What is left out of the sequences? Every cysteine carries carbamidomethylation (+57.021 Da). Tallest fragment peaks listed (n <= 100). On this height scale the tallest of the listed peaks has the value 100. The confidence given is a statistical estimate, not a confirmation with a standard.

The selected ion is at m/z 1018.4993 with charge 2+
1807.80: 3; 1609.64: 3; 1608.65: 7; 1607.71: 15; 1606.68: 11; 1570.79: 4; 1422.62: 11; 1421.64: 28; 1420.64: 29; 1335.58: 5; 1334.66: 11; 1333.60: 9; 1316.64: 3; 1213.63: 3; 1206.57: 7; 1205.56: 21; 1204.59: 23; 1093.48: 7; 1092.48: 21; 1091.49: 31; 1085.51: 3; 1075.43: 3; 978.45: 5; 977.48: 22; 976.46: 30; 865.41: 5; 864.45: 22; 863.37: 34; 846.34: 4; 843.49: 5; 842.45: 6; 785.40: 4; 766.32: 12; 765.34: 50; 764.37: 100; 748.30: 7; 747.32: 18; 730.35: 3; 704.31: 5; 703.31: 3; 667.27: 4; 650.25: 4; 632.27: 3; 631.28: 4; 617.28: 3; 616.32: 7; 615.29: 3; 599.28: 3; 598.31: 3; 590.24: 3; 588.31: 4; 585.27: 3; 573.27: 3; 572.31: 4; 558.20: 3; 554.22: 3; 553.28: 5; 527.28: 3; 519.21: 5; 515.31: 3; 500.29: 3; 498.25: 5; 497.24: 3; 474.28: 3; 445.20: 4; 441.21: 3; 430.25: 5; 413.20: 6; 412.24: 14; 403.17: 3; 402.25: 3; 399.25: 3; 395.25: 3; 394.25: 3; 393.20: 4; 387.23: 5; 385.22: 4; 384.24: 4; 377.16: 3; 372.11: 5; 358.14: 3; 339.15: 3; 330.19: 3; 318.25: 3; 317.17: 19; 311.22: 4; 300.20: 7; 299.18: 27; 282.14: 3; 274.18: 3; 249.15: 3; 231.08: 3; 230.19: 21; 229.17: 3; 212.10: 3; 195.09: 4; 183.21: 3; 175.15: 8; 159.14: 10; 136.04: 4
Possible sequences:
* TQSLWSELDIVPNCFAR 0.99
PTMs: only the fixed ones | Molecular formula: C90H138N24O28S | Monoisotopic mass: 2034.9833 Da | Cleavages seen: 14 of 16 | Source protein: Fungal lipase-type domain-containing protein (Tery_3825, Q10Y05) | Protein positions: 261-277 | Organism: Trichodesmium erythraeum | Neutral mass: 2034.984 Da
Ion assignments: 159.14 imm. W | 175.15 y1 | 212.10 b2-H2O | 229.17 y2-NH3 | 230.19 b2 | 299.18 b3-H2O | 317.17 b3 | 393.20 y3 | 402.25 a4 | 412.24 b4-H2O | 430.25 b4 | 553.28 y4 | 588.31 a5 | 598.31 b5-H2O | 616.32 b5 | 617.28 b5+i | 650.25 y5-NH3 | 667.27 y5 | 703.31 b6 | 747.32 y6-NH3 | 748.30 y6-NH3+i | 764.37 y6 | 765.34 y6+i | 846.34 y7-NH3 | 863.37 y7 | 864.45 y7+i | 976.46 y8 | 977.48 y8+i | 1091.49 y9 | 1092.48 y9+i | 1204.59 y10 | 1205.56 y10+i | 1316.64 y11-NH3 | 1333.60 y11 | 1420.64 y12 | 1421.64 y12+i | 1606.68 y13

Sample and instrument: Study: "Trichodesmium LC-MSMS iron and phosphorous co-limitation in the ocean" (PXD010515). Sample species: Trichodesmium erythraeum IMS101. Sample conditions: strain: IMS101. The digesting enzyme was trypsin. The instrument in this experiment was Orbitrap Fusion. Fragment tolerance: 0.5 m/z.